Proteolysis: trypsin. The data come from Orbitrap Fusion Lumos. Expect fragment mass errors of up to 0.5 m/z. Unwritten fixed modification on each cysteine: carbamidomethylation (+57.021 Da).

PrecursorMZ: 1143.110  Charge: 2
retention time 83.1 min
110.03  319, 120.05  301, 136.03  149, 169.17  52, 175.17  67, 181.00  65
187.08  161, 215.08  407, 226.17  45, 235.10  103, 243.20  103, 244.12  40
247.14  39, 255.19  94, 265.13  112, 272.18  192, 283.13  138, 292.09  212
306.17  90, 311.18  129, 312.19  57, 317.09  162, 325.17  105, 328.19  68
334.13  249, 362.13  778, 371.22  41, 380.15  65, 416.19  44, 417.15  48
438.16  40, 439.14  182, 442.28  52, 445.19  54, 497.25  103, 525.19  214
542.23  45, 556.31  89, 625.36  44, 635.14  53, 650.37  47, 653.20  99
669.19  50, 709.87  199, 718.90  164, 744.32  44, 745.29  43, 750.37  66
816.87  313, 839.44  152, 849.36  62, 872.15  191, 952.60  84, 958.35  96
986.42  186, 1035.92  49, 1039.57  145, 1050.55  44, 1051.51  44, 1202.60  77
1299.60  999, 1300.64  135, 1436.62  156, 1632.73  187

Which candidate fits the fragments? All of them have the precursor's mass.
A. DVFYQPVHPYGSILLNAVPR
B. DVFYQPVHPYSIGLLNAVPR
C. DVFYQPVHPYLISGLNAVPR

B fits best. Ion matches (b and y): 23 for A, 25 for B and 23 for C.

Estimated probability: 0.99
Fragment annotation: 175.17 (y(1)), 272.18 (y(2)), 371.22 (y(3)), 442.28 (y(4)), 556.31 (y(5)), 839.44 (y(8)), 952.60 (y(9)), 1039.57 (y(10)), 1202.60 (y(11)), 1299.60 (y(12)), 650.37 (y(12)^2+), 1436.62 (y(13)), 718.90 (y(13)^2+), 1632.73 (y(15)), 816.87 (y(15)^2+), 1035.92 (y(18)^2+), 215.08 (b(2)), 362.13 (b(3)), 525.19 (b(4)), 653.20 (b(5)), 750.37 (b(6)), 849.36 (b(7)), 986.42 (b(8)), 255.19 (y(2)-NH3), 709.87 (y(13)-H2O^2+), 872.15 (y(16)-H2O^2+), 635.14 (b(5)-H2O), 187.08 (a(2)), 334.13 (a(3)), 497.25 (a(4)), 625.36 (a(5)), 958.35 (a(8)), 110.03 (H immonium), 120.05 (F immonium), 136.03 (Y immonium), 1300.64 (y(12) iso1)